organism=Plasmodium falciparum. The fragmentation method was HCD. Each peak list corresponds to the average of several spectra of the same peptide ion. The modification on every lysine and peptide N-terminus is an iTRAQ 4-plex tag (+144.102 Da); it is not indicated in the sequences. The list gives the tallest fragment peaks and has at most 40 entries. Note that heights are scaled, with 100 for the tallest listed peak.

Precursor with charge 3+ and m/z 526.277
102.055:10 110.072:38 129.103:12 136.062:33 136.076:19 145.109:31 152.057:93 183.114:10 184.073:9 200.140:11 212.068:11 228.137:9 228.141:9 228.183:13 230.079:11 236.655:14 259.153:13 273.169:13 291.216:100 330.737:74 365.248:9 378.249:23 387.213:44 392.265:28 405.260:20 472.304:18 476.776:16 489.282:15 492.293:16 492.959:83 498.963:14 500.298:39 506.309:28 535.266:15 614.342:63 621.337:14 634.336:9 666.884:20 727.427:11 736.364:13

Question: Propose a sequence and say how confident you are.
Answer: QNINLNDDNTK 99%

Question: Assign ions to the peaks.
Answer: cleaved tag = 145.109; b1 = 273.169; y1 = 291.216; b2 = 387.213; y2 = 392.265; a3 = 472.304; y3-NH3 = 489.282; b3 = 500.298; y3 = 506.309; b4 = 614.342; y4 = 621.337; b5 = 727.427; y5 = 736.364

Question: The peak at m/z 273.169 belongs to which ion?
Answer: That's b1 at m/z 273.169, in other words the first residue (Q), charge 1+.

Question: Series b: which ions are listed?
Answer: b1, b2, b3, b4 and b5.